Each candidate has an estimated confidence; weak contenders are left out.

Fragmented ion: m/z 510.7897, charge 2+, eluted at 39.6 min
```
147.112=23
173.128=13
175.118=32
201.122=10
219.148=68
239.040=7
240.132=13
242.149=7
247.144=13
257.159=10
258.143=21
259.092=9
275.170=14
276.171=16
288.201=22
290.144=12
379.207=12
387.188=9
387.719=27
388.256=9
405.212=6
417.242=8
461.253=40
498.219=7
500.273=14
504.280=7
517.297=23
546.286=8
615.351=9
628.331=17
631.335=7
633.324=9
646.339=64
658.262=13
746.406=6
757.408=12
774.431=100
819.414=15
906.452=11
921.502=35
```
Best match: VFKEEIQK
How sure: 99%
Alternative assignments: nothing close
Formula: C47H77N11O14
Mass error: -0.3 ppm
Explained intensity: 75%
Bond coverage: 7 of 7
Protein match: Mitochondrial fission regulator 2 (Bclaf1, A0A0G2K1G0)
Protein's organism: Rattus norvegicus
Peaks accounted for:
| m/z | ion |
|---|---|
| 147.112 | y1 |
| 275.170 | y2 |
| 388.256 | y3 |
| 517.297 | y4 |
| 646.339 | y5 |
| 774.431 | y6 |
| 387.719 | y6++ |
| 921.502 | y7 |
| 461.253 | y7++ |
| 247.144 | b2 |
| 504.280 | b4 |
| 633.324 | b5 |
| 746.406 | b6 |
| 257.159 | y2-H2O |
| 258.143 | y2-NH3 |
| 500.273 | y4-NH3 |
| 628.331 | y5-H2O |
| 757.408 | y6-NH3 |
| 379.207 | y6-NH3++ |
| 219.148 | a2 |
| 242.149 | int. IQ |
| 259.092 | int. EE |
| 276.171 | int. FK |
| 387.188 | int. KEE |
| 405.212 | int. FKE |

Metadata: The specimen is from Rattus norvegicus. Proteins were proteolysed with trypsin. Mass spectrometer: Q Exactive. Fragmentation method: HCD.